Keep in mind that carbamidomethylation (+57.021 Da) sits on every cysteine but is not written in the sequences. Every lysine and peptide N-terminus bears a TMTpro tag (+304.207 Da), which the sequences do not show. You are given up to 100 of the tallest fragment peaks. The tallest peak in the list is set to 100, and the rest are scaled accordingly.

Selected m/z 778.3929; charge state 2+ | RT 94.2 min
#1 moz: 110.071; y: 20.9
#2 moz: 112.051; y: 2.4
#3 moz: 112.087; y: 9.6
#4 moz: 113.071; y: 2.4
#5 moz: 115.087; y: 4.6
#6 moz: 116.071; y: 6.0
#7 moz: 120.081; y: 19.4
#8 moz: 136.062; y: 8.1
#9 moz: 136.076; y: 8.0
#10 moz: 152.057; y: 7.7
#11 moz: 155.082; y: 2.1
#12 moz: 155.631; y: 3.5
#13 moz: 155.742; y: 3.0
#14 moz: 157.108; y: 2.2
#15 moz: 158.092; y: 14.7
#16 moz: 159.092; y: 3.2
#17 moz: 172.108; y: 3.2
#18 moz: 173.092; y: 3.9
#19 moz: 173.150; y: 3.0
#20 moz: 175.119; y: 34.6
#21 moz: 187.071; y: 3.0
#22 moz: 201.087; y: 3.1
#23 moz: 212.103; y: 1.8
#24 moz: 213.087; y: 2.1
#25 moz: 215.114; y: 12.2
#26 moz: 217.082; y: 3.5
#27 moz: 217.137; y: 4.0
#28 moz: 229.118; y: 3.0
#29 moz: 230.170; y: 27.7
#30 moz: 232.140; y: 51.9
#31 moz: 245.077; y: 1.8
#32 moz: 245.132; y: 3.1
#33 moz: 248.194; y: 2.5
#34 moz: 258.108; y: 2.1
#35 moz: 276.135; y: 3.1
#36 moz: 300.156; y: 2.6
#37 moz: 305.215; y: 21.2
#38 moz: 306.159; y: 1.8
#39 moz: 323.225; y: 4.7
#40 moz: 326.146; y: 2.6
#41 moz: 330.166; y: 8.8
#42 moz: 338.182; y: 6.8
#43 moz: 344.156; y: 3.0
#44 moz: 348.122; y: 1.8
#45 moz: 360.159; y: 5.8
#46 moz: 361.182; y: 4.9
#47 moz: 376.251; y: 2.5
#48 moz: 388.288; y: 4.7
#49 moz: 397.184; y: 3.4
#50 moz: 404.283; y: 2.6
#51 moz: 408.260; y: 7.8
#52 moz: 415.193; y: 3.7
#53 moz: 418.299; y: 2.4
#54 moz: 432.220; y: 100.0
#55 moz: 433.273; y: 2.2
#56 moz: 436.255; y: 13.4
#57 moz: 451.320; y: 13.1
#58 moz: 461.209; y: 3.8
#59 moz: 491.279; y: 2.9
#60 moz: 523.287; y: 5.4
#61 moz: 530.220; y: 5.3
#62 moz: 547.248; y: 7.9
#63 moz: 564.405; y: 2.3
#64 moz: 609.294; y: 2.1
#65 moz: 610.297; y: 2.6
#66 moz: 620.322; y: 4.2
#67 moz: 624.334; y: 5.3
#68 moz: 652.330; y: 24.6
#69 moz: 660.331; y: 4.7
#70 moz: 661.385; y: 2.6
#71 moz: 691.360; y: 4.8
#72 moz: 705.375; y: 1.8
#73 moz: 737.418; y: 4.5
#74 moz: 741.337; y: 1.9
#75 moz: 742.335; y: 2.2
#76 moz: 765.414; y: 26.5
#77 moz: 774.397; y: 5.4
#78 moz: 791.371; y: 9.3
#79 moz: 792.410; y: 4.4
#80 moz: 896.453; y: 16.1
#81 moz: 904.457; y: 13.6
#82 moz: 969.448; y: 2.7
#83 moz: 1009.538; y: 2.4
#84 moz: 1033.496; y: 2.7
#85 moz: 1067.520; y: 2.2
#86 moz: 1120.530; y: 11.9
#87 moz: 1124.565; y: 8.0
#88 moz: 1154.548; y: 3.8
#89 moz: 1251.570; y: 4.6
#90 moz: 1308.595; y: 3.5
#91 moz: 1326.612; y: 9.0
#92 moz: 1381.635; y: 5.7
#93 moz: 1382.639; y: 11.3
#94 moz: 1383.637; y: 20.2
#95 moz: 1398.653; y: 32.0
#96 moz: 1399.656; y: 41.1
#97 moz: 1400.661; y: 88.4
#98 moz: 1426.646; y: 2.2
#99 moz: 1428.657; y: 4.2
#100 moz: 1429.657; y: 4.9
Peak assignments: {"y1 +R": 175.119, "y2 +G": 232.140, "y3 +E": 361.182, "y4 +A": 432.220, "y5 +D": 547.248, "y6 +I": 660.331, "y7 +M": 791.371, "y8 +I": 904.457, "y9 +E": 1033.496, "y10 +S": 1120.530, "b1 +M": 436.255, "b2 +S": 523.287, "b3 +E": 652.330, "b4 +I": 765.414, "b5 +M": 896.453, "b6 +I": 1009.538, "b7 +D": 1124.565, "y1-H2O": 157.108, "y1-NH3": 158.092, "y2-NH3": 215.114, "y3-NH3": 344.156, "y4-NH3": 415.193, "y5-NH3": 530.220, "a1": 408.260, "a3": 624.334, "a4": 737.418, "internal AE-CO": 173.092, "internal DA": 187.071, "internal AE": 201.087, "internal SE": 217.082, "internal IM-CO": 217.137, "internal ID": 229.118, "internal IM": 245.132, "internal AEG": 258.108, "internal IDA": 300.156, "internal SEI": 330.166, "internal MID": 360.159, "internal SEIM": 461.209, "immonium R-NH3": 112.087, "whole tag": 305.215}
What it could be:
* MSEIMIDAEGR | 99%
Monoisotopic mass: 1554.7707 Da | Bond coverage: 10 of 10 | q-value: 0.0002 | From protein: Dipeptidyl peptidase 8 (DPP8, Q6V1X1) | Location: 345-355 | Protein's organism: Homo sapiens | Measured neutral mass: 1554.771 Da | Stretches of unproven order: none
Likely also present: GEEATFQISGLQTNTDYR, charge 3, m/z 778.72; its peaks: y2 338.182, b2 491.279, b3 620.322, b4 691.360, b5 792.410, y10 1154.548

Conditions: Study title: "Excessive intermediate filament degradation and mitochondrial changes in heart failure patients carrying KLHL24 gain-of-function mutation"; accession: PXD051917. The analysed material came from Homo sapiens. Cardiomyocytes were lysed in SDS, reduced, alkylated, digested with trypsin, labelled with TMTpro, pooled and split into 20 high-pH fractions. FFPE heart tissue was digested label-free. Both were run on nanoLC C18 with Orbitrap Exploris 480 DDA. Digestion of the proteins employed trypsin. Instrument: Orbitrap Exploris 480 (fragmentation by HCD).